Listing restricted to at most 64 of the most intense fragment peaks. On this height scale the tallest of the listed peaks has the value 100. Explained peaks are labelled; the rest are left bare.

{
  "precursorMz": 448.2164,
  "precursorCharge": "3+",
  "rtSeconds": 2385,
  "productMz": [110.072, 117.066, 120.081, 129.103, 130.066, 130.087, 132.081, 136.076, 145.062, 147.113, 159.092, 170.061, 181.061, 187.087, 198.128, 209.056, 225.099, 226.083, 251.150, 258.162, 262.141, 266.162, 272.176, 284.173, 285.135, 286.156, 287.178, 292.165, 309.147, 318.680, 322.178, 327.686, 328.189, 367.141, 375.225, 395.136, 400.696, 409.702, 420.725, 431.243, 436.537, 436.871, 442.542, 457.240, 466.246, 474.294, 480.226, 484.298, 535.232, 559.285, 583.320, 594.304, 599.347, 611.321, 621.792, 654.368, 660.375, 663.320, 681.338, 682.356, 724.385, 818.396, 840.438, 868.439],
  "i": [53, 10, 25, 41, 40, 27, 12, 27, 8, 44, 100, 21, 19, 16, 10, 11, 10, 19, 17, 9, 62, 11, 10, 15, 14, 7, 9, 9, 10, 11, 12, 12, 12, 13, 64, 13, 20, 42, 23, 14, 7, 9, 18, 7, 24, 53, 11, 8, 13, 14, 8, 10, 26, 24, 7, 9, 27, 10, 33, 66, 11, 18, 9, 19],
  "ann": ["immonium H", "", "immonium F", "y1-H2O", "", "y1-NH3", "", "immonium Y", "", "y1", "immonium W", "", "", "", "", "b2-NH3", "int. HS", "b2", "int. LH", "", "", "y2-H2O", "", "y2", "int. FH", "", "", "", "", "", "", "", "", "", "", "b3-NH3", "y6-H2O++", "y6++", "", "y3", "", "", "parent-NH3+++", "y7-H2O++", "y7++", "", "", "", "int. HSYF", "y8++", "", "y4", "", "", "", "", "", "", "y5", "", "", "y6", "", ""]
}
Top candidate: [Gln->pyro-Glu]-QNWLHSYFHK
Chance of being right: 99%
Alternatives: nothing close
Modifications: cyclisation to pyroglutamate on the N-terminus | Elemental formula: C65H83N17O15 | Calculated mass: 1341.6255 Da | Explained intensity: 48% | Protein: Tyrosyl-DNA phosphodiesterase 1 (TDP1, Q9NUW8) | Protein positions: 470-479 | Observed mass: 1341.627 Da | Order not fixed by the main ion series: Q1-N2

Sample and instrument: Organism of origin: Homo sapiens. The protease here was trypsin. Fragmentation technique: HCD.